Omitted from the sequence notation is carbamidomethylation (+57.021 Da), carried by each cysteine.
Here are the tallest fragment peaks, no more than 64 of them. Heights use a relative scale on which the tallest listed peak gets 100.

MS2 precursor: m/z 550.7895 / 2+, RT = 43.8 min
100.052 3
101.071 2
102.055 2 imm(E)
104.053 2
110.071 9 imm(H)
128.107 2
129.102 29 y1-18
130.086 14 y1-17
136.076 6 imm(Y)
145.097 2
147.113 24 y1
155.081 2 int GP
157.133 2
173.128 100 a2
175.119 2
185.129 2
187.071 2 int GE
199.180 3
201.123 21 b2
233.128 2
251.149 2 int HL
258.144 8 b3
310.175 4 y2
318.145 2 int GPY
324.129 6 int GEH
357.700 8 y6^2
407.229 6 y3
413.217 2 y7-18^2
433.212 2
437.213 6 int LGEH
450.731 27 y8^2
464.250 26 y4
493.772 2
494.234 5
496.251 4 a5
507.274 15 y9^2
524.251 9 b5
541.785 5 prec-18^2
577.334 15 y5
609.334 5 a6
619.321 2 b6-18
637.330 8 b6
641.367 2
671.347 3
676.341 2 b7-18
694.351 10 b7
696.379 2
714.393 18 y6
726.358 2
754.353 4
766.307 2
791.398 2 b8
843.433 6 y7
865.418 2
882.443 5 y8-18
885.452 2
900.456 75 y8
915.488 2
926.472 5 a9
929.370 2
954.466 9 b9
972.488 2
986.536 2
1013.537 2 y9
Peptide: SLGEHLGPYK
P(correct): 99%
Mods: none; Chemical formula: C50H77N13O15; Theoretical neutral mass: 1099.5662 Da; Precursor mass error: -1.6 ppm; Explained intensity: 90%; Backbone bonds with an ion: 9 of 9; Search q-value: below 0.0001; Organism: Bacteroides intestinalis; Observed mass: 1099.564 Da; Residues whose order the peaks leave open: none

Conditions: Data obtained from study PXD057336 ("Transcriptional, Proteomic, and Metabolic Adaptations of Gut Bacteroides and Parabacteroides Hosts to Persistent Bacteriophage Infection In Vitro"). Protease for the digest: trypsin. Instrument: Orbitrap Exploris 480; fragmentation: HCD.